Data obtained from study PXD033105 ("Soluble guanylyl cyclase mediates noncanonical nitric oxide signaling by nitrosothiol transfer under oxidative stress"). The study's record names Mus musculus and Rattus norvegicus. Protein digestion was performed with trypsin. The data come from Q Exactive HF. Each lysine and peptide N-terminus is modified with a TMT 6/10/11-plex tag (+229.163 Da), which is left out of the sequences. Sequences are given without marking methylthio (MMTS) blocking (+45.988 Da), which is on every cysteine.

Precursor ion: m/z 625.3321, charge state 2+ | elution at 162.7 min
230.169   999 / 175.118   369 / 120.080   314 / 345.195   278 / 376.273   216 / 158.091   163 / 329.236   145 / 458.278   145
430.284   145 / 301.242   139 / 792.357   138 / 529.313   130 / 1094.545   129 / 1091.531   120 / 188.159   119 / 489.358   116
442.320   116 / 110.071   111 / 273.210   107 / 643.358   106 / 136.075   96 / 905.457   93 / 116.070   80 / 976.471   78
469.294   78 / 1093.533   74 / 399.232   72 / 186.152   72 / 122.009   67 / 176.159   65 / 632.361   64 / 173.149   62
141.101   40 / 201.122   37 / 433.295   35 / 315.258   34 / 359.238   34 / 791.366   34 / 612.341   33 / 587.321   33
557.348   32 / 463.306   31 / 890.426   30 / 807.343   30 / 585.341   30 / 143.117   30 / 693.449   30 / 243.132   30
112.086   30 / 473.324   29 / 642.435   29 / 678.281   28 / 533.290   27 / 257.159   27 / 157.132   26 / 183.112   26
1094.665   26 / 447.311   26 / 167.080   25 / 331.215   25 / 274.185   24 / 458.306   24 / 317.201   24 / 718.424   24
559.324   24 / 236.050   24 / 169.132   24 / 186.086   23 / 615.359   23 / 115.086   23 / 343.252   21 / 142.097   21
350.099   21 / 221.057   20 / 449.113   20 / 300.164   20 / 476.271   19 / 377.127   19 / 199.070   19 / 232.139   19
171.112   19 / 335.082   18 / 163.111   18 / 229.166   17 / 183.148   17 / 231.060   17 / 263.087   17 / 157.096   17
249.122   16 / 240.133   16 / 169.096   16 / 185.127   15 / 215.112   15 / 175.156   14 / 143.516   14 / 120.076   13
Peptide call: DIANCLAVR
Probability: 99%
PTMs: only the fixed ones | Chemical formula: C49[13C]4H93N14[15N]O15S2 | Calculated mass: 1248.6522 Da | Precursor mass error: -2.0 ppm | Measured neutral mass: 1248.650 Da | Order taken from the database: L6-A7
Peak labels: Imm-R-NH3 (112.086), y1-NH3 (158.091), y1 (175.118), intact tag (230.169), y2-NH3 (257.159), y2 (274.185), a1 (317.201), internal-ANC (335.082), b1 (345.195), internal-NCL (377.127), a2 (430.284), b2 (458.278), y4 (458.306), b3 (529.313), a4 (615.359), b4 (643.358), b5 (792.357), y8 (905.457), b7 (976.471)